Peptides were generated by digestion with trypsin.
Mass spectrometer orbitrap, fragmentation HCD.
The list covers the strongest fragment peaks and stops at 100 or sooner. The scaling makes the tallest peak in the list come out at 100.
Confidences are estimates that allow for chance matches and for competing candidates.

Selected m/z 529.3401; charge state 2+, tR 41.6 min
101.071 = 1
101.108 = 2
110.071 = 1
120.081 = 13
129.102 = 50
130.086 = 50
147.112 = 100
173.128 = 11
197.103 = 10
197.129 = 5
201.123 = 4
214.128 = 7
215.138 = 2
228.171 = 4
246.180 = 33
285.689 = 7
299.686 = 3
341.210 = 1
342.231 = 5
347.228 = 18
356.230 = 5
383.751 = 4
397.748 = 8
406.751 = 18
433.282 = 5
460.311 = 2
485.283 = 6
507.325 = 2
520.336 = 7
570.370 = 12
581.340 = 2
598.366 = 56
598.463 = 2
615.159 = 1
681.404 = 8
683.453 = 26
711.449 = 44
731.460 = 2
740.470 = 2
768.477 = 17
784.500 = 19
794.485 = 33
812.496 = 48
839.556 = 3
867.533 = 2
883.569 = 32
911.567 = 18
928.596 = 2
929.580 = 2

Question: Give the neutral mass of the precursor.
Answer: The expression (m/z − 1.00728) × 2 evaluates to 1056.666 Da.

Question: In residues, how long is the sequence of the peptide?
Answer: 10 residues long.

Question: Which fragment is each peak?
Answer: immonium K 101.108, y1-H2O 129.102, y1-NH3 130.086, y1 147.112, TV-CO internal 173.128, b2-NH3 197.103, LT-H2O internal 197.129, TV internal 201.123, b2 214.128, LT internal 215.138, y2-H2O 228.171, y2 246.180, b6^2+ 299.686, y3 347.228, b7^2+ 356.230, b8-H2O^2+ 397.748, b8^2+ 406.751, y4 460.311, b5 485.283, precursor-H2O^2+ 520.336, a6 570.370, b6-NH3 581.340, b6 598.366, a7 683.453, b7 711.449, y7 731.460, a8 784.500, b8-H2O 794.485, b8 812.496, a9 883.569, b9 911.567

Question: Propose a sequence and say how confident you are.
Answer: GRLTGLITVK
How sure: confident

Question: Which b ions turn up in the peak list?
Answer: b2, b5, b6, b7, b8 and b9.

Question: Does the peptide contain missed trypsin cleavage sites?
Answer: After R2; 1 in total.